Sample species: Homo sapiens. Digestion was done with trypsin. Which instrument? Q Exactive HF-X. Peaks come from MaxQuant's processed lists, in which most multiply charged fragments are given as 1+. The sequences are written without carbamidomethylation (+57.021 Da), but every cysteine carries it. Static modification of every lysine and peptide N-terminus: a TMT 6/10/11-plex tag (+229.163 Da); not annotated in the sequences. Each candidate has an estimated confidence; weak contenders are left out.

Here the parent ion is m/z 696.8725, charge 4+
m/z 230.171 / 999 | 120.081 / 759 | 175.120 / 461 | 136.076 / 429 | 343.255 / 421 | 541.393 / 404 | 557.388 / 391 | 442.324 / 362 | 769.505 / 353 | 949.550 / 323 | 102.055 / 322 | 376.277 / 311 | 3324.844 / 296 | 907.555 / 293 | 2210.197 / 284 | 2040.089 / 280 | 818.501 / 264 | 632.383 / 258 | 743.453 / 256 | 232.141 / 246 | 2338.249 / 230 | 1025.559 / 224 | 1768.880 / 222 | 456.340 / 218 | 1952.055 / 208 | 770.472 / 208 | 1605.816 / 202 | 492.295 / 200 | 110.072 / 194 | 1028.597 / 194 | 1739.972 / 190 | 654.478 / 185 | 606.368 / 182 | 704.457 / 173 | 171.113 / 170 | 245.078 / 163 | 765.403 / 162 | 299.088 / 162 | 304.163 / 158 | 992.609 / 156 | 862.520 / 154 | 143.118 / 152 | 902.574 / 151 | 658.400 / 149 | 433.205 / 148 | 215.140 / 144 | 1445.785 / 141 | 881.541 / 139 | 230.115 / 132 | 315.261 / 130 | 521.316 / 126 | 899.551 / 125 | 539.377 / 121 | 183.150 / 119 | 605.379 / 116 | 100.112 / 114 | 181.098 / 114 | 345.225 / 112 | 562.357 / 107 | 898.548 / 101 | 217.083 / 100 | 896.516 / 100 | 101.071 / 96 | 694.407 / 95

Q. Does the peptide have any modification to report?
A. No modifications to list.

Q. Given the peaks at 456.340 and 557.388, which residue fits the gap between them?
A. Between the peaks lies a gap of 101.048, matching threonine (T), for which the residue mass is 101.048.

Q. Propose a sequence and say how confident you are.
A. LLTFNPTYCALKELNDEER, confident

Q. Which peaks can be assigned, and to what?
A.
230.171,cleaved tag
120.081,imm. F
175.120,y1
136.076,imm. Y
343.255,b1
557.388,b3
102.055,imm. E
818.501,b5
1768.880,y12
456.340,b2
1605.816,y11
704.457,b4
304.163,y2
433.205,y3
1445.785,y10
315.261,a1
539.377,b3-H2O

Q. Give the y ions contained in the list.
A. y1, y2, y3, y10, y11 and y12.